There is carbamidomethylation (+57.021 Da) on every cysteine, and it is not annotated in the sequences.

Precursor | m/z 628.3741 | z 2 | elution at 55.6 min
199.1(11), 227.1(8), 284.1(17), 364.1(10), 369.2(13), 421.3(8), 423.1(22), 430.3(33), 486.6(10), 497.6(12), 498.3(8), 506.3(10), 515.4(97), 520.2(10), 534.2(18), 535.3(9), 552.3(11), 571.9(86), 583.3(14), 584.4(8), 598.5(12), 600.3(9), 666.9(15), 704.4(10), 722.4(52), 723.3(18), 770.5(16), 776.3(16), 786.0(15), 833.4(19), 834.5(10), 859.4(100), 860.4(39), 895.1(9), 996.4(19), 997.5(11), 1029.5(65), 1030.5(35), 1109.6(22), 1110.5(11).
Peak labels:
199.1 a2+
227.1 b2+
284.1 b3+
369.2 a4+
421.3 y7-H2O++
423.1 y3+
430.3 y7++
486.6 y8++
506.3 a5+ or y9-H2O++
515.4 y9++
534.2 b5+ or y4-H2O+
552.3 y4+
571.9 y10++
704.4 b7+
722.4 y6+
723.3 y6+ 13C
833.4 b8+
834.5 b8+ 13C
859.4 y7+
860.4 y7+ 13C
996.4 b9+
997.5 b9+ 13C
1029.5 y9+
1030.5 y9+ 13C
1109.6 b10+
1110.5 b10+ 13C
Suggested sequence: ILGLHVAEYLK
Reliability: 99%
PTMs: none
Formula: C60H98N14O15
Theoretical neutral mass: 1254.7336 Da
Mass error: +0.0 ppm
Share of listed intensity explained: 82%
Backbone bonds with an ion: 9 of 10
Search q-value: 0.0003
From protein: 60S ribosomal protein L5 (TCDM_07951, V5BHY0)
Taxon: Trypanosoma cruzi

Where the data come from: Sampled organism(s): Trypanosoma cruzi Dm28c. Recorded for this sample: strain: Dm28c; treatment: pull-down bait TcSub2. The peptides come from proteins digested with trypsin. Acquired on LTQ Orbitrap XL ETD. Fragment m/z values are accurate only to about 0.5.